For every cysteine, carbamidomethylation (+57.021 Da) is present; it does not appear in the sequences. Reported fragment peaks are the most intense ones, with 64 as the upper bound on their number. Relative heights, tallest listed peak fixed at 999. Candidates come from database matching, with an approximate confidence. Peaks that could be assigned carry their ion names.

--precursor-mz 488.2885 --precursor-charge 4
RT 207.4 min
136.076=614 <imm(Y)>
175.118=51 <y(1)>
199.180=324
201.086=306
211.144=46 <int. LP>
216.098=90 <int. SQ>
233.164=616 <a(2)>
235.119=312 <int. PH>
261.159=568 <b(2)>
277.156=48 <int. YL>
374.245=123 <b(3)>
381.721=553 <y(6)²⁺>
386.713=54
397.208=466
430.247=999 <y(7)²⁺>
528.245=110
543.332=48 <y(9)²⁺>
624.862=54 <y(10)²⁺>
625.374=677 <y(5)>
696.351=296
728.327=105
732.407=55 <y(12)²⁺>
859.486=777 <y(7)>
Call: LFIISQYLLPHHLLSR
How sure: likely, 75%
Alternative assignments: LFILSQYLLPHHLLSR (unlikely, 25%)
The sequence fits with Ile and with Leu.
Precursor neutral mass: 1949.125 Da

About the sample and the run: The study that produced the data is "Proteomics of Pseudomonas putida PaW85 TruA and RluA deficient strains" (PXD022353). In terms of species, the sample is from Pseudomonas putida KT2440. Digestion protease: trypsin. These spectra were measured on LTQ Orbitrap XL.